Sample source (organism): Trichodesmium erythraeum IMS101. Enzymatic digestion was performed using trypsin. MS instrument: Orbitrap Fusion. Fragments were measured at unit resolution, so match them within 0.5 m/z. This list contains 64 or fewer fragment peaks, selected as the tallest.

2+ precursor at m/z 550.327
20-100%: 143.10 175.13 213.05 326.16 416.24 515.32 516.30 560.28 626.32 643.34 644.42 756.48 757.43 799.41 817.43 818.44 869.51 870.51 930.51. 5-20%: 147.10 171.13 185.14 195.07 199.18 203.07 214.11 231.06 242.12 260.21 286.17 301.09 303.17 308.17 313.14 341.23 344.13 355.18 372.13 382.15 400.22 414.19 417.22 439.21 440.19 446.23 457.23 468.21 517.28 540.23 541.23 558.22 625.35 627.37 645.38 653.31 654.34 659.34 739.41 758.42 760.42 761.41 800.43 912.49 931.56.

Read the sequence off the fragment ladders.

For precursor m/z 550.327 and charge 2+: neutral mass 1098.639 Da.

From a start of water plus a proton (19.018), the y ions read from the C-terminal end:
y1 175.13: +156.11 = R
y2 303.17: +128.04 = K/Q
y3 416.24: +113.07 = L/I
y4 515.32: +99.08 = V
y5 643.34: +128.02 = K/Q
y6 756.48: +113.14 = L/I
y7 869.51: +113.03 = L/I
From the final y ion to the full peptide (MH+): 230.14 = a gap that fits D + D, or E + T, or M + V (order open)

Stepping through the b ions from the N-terminus, beginning from a proton (1.007):
b2 231.06: +230.05 = a gap that fits D + D, or E + T, or M + V (order open)
b3 344.13: +113.07 = L/I
b4 457.23: +113.10 = L/I

These singly charged ions give only part of the sequence: <230.05>LL(K/Q)VL(K/Q)R. I and L are not distinguished.

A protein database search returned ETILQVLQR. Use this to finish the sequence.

- ET: calculated 230.090, observed 230.05
The peptide's calculated mass is 1098.640 Da.

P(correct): 99%
Peak identities: 175.13 -> y1, 203.07 -> a2, 213.05 -> b2-18, 231.06 -> b2, 286.17 -> y2-17, 303.17 -> y2, 326.16 -> b3-18, 344.13 -> b3, 416.24 -> y3, 417.22 -> y3 isotope, 439.21 -> b4-18, 457.23 -> b4, 515.32 -> y4, 516.30 -> y4 isotope, 541.23 -> precursor-18^2+, 626.32 -> y5-17, 627.37 -> y5-17 isotope, 643.34 -> y5, 644.42 -> y5 isotope, 739.41 -> y6-17, 756.48 -> y6, 869.51 -> y7